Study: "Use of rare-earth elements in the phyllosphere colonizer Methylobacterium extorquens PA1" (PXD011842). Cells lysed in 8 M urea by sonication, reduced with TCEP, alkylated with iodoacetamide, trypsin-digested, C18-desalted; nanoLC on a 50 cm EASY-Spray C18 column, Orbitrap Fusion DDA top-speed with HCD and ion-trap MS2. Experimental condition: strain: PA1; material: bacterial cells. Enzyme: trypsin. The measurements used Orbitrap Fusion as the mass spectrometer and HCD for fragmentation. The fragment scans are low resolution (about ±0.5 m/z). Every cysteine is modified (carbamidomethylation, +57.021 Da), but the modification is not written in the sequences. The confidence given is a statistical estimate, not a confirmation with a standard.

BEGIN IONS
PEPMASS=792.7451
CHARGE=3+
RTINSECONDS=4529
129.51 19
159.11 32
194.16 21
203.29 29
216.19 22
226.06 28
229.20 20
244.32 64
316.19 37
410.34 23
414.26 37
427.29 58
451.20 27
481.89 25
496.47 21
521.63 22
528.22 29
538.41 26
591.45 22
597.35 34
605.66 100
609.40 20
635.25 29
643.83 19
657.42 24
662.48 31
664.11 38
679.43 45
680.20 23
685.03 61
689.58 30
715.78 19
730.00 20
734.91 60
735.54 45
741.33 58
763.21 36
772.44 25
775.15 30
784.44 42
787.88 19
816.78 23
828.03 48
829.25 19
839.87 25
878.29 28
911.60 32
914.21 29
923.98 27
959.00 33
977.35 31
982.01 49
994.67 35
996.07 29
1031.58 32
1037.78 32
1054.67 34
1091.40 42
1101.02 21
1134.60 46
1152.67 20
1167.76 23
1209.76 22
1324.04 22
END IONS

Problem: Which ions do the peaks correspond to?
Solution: {"244.32": "y2 +PK", "609.40": "y5 +NNH", "1054.67": "y9", "528.22": "y9(2+)", "1167.76": "y10 +L", "635.25": "y11(2+) +T", "741.33": "y13(2+) +VN", "203.29": "b3(2+) +TRF", "994.67": "b9", "1209.76": "b11 +NT", "605.66": "b11(2+)", "735.54": "b13(2+) +LF", "828.03": "b15(2+) +NA", "591.45": "y5-H2O"}

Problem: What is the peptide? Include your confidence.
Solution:
* TRFTNFAGVNTLFNALNNHPK [0.99]

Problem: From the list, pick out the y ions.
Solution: y2, y5, y9, y10, y11 and y13.

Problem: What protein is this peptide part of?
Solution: Long-chain-fatty-acid--CoA ligase (BK022_19075, A0A1S1P2B6), residues 318 to 338; it is shared, with other genes numbering 2.